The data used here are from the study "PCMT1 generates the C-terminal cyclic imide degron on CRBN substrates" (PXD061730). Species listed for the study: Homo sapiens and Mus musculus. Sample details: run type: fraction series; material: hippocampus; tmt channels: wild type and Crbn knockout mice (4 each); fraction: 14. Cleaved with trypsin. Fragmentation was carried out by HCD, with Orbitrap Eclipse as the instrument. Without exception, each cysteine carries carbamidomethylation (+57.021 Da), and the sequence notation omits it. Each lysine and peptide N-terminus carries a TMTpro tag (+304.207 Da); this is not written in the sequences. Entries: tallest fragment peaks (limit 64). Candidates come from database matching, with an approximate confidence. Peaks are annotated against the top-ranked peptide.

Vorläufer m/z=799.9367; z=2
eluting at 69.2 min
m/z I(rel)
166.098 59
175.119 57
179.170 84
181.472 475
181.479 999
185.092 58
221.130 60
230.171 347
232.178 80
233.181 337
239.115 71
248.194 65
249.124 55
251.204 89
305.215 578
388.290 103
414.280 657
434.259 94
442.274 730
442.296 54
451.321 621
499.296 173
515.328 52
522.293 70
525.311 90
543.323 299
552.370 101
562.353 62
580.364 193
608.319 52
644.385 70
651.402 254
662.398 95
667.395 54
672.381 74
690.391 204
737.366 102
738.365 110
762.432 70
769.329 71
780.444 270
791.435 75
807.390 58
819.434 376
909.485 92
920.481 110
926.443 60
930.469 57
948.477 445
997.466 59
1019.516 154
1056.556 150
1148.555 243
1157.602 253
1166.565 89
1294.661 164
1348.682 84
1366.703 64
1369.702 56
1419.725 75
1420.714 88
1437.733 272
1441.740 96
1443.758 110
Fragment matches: y1 at 451.321 | y2 at 580.364 | y3 at 651.402 | y4 at 780.444 | y5 at 909.485 | y6 at 1056.556 | y7 at 1157.602 | b1 at 442.274 | b2 at 543.323 | b3 at 690.391 | b4 at 819.434 | b5 at 948.477 | b6 at 1019.516 | b7 at 1148.555 | y2-H2O at 562.353 | y4-H2O at 762.432 | b2-H2O at 525.311 | b3-H2O at 672.381 | b5-H2O at 930.469 | a1 at 414.280 | a2 at 515.328 | a3 at 662.398 | a4 at 791.435 | a5 at 920.481 | internal TF-CO at 221.130 | internal TF at 249.124 | cleaved tag at 305.215
Candidates, best first:
1. HTFEEAEK, secure
Modified residues: only the fixed ones | Theoretical neutral mass: 1597.8597 Da | Precursor error: -0.5 ppm | Explained intensity: 56% | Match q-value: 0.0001 | Precursor neutral mass: 1597.859 Da | Residues the ladder does not order: none